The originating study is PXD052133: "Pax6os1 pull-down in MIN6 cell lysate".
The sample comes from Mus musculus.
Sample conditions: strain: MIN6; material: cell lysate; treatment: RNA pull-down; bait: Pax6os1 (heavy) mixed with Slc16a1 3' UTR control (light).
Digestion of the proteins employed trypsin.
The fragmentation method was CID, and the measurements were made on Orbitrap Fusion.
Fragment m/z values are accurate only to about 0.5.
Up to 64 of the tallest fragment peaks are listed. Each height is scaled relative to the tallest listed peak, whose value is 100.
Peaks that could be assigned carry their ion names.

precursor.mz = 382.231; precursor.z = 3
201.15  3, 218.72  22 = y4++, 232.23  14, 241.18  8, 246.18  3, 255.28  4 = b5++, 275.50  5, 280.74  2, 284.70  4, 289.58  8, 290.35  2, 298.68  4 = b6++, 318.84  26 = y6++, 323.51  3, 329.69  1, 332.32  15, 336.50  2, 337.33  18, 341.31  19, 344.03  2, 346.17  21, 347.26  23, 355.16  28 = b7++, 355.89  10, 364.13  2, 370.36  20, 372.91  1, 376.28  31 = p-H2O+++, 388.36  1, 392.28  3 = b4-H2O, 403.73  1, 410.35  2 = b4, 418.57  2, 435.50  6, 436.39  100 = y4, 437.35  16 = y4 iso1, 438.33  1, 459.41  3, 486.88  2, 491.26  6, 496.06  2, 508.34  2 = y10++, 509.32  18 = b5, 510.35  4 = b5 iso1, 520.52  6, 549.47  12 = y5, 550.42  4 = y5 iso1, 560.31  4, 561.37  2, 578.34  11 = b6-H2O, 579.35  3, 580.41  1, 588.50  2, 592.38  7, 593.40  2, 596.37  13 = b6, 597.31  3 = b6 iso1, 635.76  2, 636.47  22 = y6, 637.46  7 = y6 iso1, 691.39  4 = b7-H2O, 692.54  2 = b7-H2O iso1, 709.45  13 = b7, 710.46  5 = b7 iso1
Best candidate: ER[Label:13C(6)15N(4)]GGVSLPALK[Label:13C(6)15N(2)] - high
Modifications: a heavy SILAC label on R2 and a heavy SILAC label on K11
Backbone bonds with an ion: 5 of 10
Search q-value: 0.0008
Neutral mass: 1143.671 Da
Residues the ladder does not order: R2-G4, P8-K11